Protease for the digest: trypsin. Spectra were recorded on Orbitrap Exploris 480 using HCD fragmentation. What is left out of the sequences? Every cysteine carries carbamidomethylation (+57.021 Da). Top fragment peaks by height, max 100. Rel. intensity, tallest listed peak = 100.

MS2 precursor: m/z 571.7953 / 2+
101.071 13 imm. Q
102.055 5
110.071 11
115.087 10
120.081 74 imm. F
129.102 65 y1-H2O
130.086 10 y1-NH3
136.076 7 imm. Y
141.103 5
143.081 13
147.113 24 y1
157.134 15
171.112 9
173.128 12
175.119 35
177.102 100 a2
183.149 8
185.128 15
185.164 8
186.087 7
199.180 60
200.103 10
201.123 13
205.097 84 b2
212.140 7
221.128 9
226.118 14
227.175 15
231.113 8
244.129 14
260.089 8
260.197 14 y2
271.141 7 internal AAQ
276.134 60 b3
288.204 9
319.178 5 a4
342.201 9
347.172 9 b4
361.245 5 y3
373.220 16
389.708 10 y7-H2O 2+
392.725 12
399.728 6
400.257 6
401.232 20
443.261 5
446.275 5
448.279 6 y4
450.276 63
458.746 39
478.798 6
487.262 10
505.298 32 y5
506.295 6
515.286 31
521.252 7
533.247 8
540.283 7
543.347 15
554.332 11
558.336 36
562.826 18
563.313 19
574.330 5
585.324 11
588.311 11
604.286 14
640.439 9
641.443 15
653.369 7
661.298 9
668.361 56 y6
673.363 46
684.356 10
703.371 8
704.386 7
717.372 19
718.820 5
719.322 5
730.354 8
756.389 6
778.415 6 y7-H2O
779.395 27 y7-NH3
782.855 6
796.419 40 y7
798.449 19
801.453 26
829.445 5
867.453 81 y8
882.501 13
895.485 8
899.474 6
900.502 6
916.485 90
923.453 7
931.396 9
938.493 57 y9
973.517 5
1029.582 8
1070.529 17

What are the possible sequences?
GFAAQYGSTLK, very high

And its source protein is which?
Conserved hypothetical exported protein (RL0131, Q1MN33, Rhizobium johnstonii), residues 120 to 130; it is shared, with other genes numbering 16.

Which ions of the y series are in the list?
y1, y2, y3, y4, y5, y6, y7, y8 and y9.

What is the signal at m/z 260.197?
What appears at m/z 260.197 is y2, namely the last 2 residues (LK), charge 1+.